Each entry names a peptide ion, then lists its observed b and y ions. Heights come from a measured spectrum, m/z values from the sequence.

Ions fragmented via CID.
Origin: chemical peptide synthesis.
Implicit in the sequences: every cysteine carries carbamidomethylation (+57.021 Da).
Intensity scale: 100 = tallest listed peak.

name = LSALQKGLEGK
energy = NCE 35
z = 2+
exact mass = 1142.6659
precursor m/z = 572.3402
#mass/charge	intensity (%)	assignment
201.123	5	b2
204.134	51	y2
272.160	24	b3
316.192	2	y6++
333.177	13	y3
380.222	5	y7++
385.245	11	b4
436.764	13	y8++
446.261	9	y4
470.777	1	b9++
472.282	96	y9++
499.287	4	b10++
503.282	82	y5
513.303	21	b5
515.798	100	y10++
631.377	65	y6
641.398	7	b6
698.420	4	b7
759.436	69	y7
811.504	21	b8
872.520	37	y8
940.546	88	b9
943.557	36	y9
997.568	12	b10
1030.589	5	y10
END

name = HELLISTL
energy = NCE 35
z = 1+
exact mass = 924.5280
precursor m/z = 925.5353
#mass/charge	intensity (%)	assignment
267.109	3	b2
380.193	14	b3
493.277	50	b4
546.350	1	y5
606.361	100	b5
659.434	6	y6
693.393	31	b6
788.476	1	y7
794.441	35	b7
END

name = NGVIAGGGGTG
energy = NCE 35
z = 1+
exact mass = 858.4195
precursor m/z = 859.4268
#mass/charge	intensity (%)	assignment
271.140	5	b3
348.151	2	y5
384.224	5	b4
405.173	14	y6
455.261	16	b5
476.210	57	y7
512.283	23	b6
569.304	16	b7
589.294	41	y8
626.326	27	b8
683.347	23	b9
745.384	86	y10
784.395	100	b10
END

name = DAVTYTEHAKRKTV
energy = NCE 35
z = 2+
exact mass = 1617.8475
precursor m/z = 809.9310
#mass/charge	intensity (%)	assignment
286.140	4	b3
347.229	5	y3
387.187	4	b4
459.204	2	b8++
494.722	2	b9++
503.330	21	y4
535.309	8	y9++
550.251	2	b5
558.770	11	b10++
616.841	16	y10++
631.425	20	y5
636.820	5	b11++
651.298	2	b6
667.365	62	y11++
700.868	83	b12++
702.462	33	y6
716.899	22	y12++
751.392	39	b13++
752.418	100	y13++
780.341	8	b7
839.521	42	y7
917.400	11	b8
968.564	15	y8
988.437	21	b9
1069.611	31	y9
1116.532	14	b10
1232.675	10	y10
1272.633	10	b11
1333.722	12	y11
END

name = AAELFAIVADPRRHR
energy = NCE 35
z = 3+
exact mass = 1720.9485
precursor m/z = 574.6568
#mass/charge	intensity (%)	assignment
175.119	1	y1
272.124	10	b3
312.178	1	y2
361.220	100	y5++
385.208	7	b4
418.734	10	y6++
454.252	9	y7++
503.786	15	y8++
532.277	7	b5
560.328	30	y9++
595.847	96	y10++
603.314	8	b6
669.381	87	y11++
716.398	7	b7
721.433	1	y5
725.923	65	y12++
774.426	9	b14++
790.444	80	y13++
815.466	5	b8
825.963	7	y14++
886.503	3	b9
1001.530	6	b10
END